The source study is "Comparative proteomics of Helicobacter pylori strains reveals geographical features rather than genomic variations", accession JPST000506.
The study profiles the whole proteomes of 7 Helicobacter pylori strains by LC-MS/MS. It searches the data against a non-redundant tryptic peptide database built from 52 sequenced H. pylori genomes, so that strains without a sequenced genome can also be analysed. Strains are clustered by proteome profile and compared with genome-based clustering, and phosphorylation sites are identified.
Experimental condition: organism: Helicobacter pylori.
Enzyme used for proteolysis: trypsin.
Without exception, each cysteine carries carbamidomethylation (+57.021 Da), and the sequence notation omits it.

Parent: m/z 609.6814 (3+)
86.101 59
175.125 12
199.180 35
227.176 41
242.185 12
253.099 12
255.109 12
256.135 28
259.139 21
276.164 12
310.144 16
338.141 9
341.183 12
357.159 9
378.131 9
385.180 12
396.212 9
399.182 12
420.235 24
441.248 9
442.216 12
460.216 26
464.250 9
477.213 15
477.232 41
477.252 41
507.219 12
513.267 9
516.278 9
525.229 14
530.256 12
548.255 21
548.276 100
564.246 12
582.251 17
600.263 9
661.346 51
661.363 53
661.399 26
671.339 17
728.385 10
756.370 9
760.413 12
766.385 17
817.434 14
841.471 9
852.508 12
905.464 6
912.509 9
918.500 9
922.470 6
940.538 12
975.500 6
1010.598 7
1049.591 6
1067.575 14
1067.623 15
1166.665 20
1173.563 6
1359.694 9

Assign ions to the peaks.
199.18 -> a2, 227.18 -> b2, 259.14 -> y2-NH3, 276.16 -> y2, 460.22 -> y5-NH3, 477.23 -> y5, 548.28 -> y6, 661.36 -> y7, 671.34 -> y15-H2O++, 852.51 -> b8, 918.50 -> y10, 1010.60 -> b10, 1049.59 -> b11-H2O, 1067.62 -> b11, 1166.67 -> b12, 1173.56 -> y13-H2O, 1359.69 -> y15

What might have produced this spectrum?
1. ILLKPASEGTGVIAGGSTR [0.99]

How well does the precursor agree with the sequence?
The theoretical m/z is 609.6827, which gives an error of -2.1 ppm.